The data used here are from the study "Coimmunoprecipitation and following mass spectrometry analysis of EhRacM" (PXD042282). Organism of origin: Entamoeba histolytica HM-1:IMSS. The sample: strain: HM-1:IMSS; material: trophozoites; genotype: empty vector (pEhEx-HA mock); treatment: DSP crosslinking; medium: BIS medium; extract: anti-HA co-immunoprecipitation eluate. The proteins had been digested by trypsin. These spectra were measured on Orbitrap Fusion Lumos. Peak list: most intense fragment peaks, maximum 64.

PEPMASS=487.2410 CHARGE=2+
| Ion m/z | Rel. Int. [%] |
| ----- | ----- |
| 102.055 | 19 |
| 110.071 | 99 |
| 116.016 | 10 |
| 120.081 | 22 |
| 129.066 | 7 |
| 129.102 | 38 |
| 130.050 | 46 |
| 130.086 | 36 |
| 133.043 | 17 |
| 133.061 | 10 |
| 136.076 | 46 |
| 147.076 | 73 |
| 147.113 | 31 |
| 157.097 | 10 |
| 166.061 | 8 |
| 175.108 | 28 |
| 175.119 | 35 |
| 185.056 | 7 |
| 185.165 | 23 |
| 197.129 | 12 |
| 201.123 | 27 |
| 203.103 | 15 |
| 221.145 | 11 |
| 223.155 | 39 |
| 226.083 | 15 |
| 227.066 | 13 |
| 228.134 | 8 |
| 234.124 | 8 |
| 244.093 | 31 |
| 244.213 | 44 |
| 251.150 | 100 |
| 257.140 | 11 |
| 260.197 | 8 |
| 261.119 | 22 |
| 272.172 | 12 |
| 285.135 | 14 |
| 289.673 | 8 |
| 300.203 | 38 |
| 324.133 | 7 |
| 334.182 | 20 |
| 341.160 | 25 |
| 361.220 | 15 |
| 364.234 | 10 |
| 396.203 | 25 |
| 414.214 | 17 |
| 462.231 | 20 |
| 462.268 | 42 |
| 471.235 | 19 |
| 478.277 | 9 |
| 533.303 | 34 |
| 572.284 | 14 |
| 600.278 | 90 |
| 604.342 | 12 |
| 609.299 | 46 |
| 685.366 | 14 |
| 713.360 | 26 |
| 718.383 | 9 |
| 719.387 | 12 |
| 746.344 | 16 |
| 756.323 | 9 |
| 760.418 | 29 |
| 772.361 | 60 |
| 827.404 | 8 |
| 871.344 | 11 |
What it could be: {"HLYGEINQ": "99%"}
Chemical formula: C43H64N12O14
Theoretical neutral mass: 972.4665 Da
Intensity explained: 43%
Bonds covered: 6 of 7
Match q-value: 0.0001
Protein: MHD domain-containing protein (EHI_189900, C4M721)
Protein positions: 502-509
Taxon: Entamoeba histolytica
Measured neutral mass: 972.467 Da
Residues the ladder does not order: H1-L2
Matched peaks:
m/z 147.08: y1
m/z 261.12: y2
m/z 251.15: b2
m/z 414.21: b3
m/z 471.24: b4
m/z 600.28: b5
m/z 713.36: b6
m/z 827.40: b7
m/z 129.07: y1-H2O
m/z 130.05: y1-NH3
m/z 244.09: y2-NH3
m/z 396.20: b3-H2O
m/z 223.16: a2
m/z 572.28: a5
m/z 685.37: a6
m/z 102.06: immonium E
m/z 110.07: immonium H
m/z 136.08: immonium Y
Looks chimeric with: LHINTC(+57.02)NAATSVR, 3+, precursor 486.25. Ions: y1 175.12, y3 361.22, b3 364.23, y4 462.27, b4 478.28, y5 533.30, y6 604.34, y7 718.38